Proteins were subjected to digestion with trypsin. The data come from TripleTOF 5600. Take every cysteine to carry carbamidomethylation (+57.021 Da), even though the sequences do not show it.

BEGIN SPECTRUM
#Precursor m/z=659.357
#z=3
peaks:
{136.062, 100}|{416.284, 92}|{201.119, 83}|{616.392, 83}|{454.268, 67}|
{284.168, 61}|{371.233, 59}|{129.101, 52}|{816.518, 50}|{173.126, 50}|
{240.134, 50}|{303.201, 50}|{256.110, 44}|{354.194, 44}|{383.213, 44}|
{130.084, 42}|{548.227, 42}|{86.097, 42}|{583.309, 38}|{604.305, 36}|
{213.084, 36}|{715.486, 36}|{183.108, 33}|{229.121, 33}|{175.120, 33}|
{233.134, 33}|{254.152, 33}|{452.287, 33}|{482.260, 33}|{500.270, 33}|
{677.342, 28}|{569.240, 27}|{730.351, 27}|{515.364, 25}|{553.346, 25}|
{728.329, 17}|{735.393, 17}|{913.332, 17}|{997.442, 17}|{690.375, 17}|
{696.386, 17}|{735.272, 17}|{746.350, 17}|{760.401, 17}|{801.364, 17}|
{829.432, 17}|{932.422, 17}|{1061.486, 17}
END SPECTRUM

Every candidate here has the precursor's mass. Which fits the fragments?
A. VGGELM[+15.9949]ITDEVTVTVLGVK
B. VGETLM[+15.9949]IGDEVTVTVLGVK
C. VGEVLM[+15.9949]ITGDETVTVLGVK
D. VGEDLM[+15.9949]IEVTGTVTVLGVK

B, namely VGETLM[+15.9949]IGDEVTVTVLGVK. Matched b and y fragment ions: 7 for A, 9 for B, 5 for C and 5 for D.

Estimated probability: 99%
Fragment matches:
ion	m/z
y4	416.28
y6	616.39
a2	129.10
y8	816.52
y3	303.20
immonium L/I	86.10
b6-CH4SO	583.31
b5-H2O	482.26
b5	500.27
y5	515.36
b7-CH4SO	696.39
b7	760.40
b9	932.42
b10	1061.49